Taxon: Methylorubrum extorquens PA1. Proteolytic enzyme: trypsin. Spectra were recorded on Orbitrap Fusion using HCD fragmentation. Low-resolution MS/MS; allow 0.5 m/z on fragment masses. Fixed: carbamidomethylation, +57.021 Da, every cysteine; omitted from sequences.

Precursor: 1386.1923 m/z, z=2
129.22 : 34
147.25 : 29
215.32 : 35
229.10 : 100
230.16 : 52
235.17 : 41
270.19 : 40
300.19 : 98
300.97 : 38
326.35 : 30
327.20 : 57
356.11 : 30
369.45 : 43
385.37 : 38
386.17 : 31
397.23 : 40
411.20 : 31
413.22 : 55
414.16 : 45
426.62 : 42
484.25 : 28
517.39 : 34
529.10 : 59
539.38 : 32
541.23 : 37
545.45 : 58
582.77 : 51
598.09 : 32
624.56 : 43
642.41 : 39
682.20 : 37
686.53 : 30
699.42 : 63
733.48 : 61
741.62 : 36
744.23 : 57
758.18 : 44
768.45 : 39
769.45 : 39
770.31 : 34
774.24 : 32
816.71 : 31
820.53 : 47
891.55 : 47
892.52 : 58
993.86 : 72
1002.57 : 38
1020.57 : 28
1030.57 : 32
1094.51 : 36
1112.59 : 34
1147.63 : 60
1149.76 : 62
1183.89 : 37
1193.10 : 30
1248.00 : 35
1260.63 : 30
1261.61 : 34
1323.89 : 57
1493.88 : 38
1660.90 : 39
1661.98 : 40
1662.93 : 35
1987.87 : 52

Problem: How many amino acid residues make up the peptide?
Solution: Residues: 27.

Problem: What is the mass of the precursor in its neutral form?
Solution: The m/z less the proton mass (1.00728), all multiplied by 2, is 2770.370 Da.

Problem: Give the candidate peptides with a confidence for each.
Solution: VEAITQGSPLDPATMIGAQASSEQLEK (99%)

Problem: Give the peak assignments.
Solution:
y1 +K 147.25
y4 +QLE 517.39
y6 +SE 733.48
y7 +S 820.53
y8 +A 891.55
y11 +GAQ 1147.63
y12 +I 1260.63
y16 1660.90
y19²⁺ +PLD 993.86
b2 +VE 229.10
b3 +A 300.19
b4 +I 413.22
b6 +TQ 642.41
b7 +G 699.42
y1-H2O 129.22
b8-H2O 768.45
b8-NH3 769.45
b11-NH3 1094.51
y16 iso1 1661.98

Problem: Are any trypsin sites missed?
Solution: None were missed.

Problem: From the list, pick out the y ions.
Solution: y1, y4, y6, y7, y8, y11, y12, y16 and y19.

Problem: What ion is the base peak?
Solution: The ion b2 accounts for m/z 229.10: the first 2 residues (VE), charge 1+.

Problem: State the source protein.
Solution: Aldehyde dehydrogenase (aldA, A0A1S1P1Q5), residues 326 to 352.